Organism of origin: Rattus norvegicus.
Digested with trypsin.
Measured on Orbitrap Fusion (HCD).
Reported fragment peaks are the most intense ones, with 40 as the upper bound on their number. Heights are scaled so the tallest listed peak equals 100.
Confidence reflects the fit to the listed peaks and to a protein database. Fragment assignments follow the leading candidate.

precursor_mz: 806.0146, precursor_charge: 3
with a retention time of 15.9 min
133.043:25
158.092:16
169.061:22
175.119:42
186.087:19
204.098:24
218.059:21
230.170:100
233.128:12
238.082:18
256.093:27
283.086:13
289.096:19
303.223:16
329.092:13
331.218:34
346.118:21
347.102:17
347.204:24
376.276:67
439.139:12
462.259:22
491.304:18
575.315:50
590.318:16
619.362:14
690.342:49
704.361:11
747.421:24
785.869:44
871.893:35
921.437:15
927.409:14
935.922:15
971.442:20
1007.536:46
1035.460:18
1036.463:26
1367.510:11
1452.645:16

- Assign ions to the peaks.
  376.28	y1 +K[+229.1629]
491.30	y2 +D
619.36	y3 +Q
747.42	y5 +GA
1007.54	y7 +PY
785.87	y11(2+)
871.89	y13(2+) +GD
935.92	y14(2+) +Q
971.44	y15(2+) +A
347.10	b3 +[+42.0106]-SGC[+57.0215]
927.41	y14-NH3(2+)
169.06	b2-H2O
329.09	b3-H2O
346.12	GC[+57.0215]Q internal
133.04	imm C(cam)
230.17	whole tag

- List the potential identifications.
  {"[+42.0106]-SGC[+57.0215]QAQGDC[+57.0215]C[+57.0215]SRPYGAQDK[+229.1629]": 0.99}